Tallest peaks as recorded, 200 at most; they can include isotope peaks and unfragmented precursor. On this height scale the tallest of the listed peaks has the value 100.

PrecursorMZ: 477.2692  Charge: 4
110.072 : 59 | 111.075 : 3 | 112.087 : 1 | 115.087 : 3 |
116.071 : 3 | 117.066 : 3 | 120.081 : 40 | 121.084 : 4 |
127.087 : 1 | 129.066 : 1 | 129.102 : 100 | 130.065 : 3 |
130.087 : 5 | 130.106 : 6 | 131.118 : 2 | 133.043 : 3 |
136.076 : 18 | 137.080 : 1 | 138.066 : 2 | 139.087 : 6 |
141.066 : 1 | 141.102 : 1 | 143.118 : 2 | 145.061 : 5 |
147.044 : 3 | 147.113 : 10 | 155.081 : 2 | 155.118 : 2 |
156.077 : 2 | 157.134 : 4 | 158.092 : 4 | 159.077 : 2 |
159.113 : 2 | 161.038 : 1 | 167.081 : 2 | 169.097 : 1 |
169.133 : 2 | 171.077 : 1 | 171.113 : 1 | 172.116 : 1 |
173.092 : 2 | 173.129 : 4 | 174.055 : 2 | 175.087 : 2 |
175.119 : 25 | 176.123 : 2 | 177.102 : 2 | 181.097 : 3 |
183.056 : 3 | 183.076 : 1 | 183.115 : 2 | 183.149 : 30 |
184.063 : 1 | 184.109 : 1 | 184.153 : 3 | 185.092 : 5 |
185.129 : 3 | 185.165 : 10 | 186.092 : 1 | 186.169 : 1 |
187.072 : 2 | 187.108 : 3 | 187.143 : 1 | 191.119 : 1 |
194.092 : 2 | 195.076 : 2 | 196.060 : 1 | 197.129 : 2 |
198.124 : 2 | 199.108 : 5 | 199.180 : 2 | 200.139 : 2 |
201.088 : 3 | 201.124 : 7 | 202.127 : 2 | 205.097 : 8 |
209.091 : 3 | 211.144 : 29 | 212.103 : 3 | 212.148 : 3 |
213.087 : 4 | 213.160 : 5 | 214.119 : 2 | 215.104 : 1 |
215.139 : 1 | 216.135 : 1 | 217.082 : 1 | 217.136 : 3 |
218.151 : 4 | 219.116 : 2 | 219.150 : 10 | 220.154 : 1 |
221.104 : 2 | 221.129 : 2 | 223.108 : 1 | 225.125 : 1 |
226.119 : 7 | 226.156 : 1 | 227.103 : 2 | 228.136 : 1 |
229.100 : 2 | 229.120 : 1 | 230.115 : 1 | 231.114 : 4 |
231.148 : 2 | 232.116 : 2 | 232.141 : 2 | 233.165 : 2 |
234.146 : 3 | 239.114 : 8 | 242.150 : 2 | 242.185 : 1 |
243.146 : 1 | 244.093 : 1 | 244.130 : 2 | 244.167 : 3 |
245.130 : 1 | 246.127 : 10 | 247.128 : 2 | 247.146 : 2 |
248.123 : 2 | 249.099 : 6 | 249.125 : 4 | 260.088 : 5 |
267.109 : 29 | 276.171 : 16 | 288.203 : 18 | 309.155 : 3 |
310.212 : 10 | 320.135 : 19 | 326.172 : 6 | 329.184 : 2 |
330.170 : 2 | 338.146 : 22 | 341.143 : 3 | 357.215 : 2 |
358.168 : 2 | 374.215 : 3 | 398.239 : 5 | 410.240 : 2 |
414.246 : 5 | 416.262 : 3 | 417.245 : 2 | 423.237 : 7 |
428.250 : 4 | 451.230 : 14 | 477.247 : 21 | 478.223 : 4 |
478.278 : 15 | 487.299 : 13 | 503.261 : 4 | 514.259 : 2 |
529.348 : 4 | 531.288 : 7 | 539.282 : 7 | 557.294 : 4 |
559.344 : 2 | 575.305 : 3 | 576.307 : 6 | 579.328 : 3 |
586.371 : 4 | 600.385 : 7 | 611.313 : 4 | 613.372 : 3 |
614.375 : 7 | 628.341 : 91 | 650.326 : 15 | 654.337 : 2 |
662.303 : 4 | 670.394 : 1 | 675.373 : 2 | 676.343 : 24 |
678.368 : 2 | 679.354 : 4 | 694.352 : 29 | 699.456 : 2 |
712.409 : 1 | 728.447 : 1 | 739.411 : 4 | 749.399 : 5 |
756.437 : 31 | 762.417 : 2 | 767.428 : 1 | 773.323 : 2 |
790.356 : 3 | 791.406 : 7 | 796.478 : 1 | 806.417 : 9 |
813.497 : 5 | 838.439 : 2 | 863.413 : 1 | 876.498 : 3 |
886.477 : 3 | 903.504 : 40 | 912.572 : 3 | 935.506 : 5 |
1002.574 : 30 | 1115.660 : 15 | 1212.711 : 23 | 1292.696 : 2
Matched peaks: 175.119 = y1 +R, 288.203 = y2 +L, 417.245 = y3 +E, 531.288 = y4 +N, 628.341 = y5 +P, 756.437 = y6 +K, 903.504 = y7 +F, 1002.574 = y8 +V, 1115.660 = y9 +L, 1212.711 = y10 +P, 267.109 = b2 +HE, 338.146 = b3 +A, 451.230 = b4 +L, 226.119 = b4++, 579.328 = b5 +K, 694.352 = b6 +D, 791.406 = b7 +P, 158.092 = y1-NH3, 514.259 = y4-NH3, 611.313 = y5-NH3, 739.411 = y6-NH3, 249.099 = b2-H2O, 320.135 = b3-H2O, 676.343 = b6-H2O, 886.477 = b8-H2O, 239.114 = a2, 423.237 = a4, 157.134 = AL-CO internal, 173.092 = EA-CO internal, 183.076 = EA-H2O internal, 183.149 = PL-CO internal, 184.109 = PN-CO internal, 185.092 = DP-CO internal, 185.129 = AL internal, 185.165 = LV-CO internal, 201.088 = EA internal, 211.144 = PL internal, 212.103 = PN internal, 213.087 = DP internal, 213.160 = LV internal, 216.135 = KD-CO internal, 219.150 = VF-CO internal, 226.156 = KP internal, 242.185 = LK internal, 244.093 = NE internal, 244.130 = KD internal, 247.146 = VF internal, 276.171 = FK internal, 310.212 = PLV internal, 326.172 = DPL internal, 341.143 = PNE internal, 357.215 = LKD internal, 428.250 = ALKD internal, 110.072 = H immonium, 112.087 = R-NH3 immonium, 120.081 = F immonium, 111.075 = H immonium isotope, 121.084 = F immonium isotope, 176.123 = y1 isotope, 184.153 = PL-CO internal isotope, 186.169 = LV-CO internal isotope, 212.148 = PL internal isotope, 220.154 = VF-CO internal isotope
Putative peptide: HEALKDPLVFKPNELR
Probability: 99%
Other candidates: none
Modifications: none
Chemical formula: C87H140N24O24
Error: +0.2 ppm
Matched intensity: 58%
Cleavages seen: 14 of 15
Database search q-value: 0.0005
Protein match: Transcription elongation factor SPT5 (LOC118273716, A0A2H1V6P2)
Protein positions: 514-529
Neutral mass: 1905.048 Da

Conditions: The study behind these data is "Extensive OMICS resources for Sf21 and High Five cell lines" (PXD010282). The study covers Spodoptera frugiperda and Trichoplusia ni. Recorded for this sample: strain: Sf21; material: cells; extract: tryptic peptides, high pH reversed-phase prefractionated; method: MaxQuant Andromeda peak list, HCD FTMS. Proteins were cut into peptides with trypsin. Note that fragments of known charge are reported as if singly charged.